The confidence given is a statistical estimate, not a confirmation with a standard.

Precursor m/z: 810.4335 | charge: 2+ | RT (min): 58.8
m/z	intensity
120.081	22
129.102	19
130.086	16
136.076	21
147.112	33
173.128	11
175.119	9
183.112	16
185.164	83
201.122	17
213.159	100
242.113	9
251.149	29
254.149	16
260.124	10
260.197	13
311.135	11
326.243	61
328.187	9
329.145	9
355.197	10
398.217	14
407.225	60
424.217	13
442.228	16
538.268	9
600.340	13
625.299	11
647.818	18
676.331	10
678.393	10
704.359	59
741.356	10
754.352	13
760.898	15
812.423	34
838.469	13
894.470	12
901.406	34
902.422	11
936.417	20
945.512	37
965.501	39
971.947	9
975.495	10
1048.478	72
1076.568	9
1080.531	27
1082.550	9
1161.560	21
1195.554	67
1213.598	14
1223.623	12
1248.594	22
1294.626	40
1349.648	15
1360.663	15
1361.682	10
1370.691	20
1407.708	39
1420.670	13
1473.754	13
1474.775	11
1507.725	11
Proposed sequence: IVLVDDASERDFLK (very strong, 98%)
Elemental formula: C72H118N18O24; Monoisotopic mass: 1618.8566 Da; Error: -2.6 ppm; Intensity explained: 49%; Bond coverage: 10 of 13; Protein: Polypeptide N-acetylgalactosaminyltransferase 1 (GALNT1, Q10472); Protein positions: 151-164; Protein's organism: Homo sapiens; Neutral mass: 1618.852 Da; Stretches of unproven order: I1-V2, S8-E9, R10-D11
Assignments: 120.081 -> imm F, 129.102 -> y1-H2O, 130.086 -> y1-NH3, 147.112 -> y1, 185.164 -> a2, 213.159 -> b2, 260.197 -> y2, 326.243 -> b3, 328.187 -> internal LVD, 647.818 -> y11²⁺, 678.393 -> y5, 704.359 -> y12²⁺, 894.470 -> y7, 965.501 -> y8, 1080.531 -> y9, 1195.554 -> y10, 1213.598 -> b11, 1294.626 -> y11, 1360.663 -> b12, 1407.708 -> y12, 1473.754 -> b13

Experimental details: The sample under study is from Homo sapiens. Peptide fragmentation: HCD.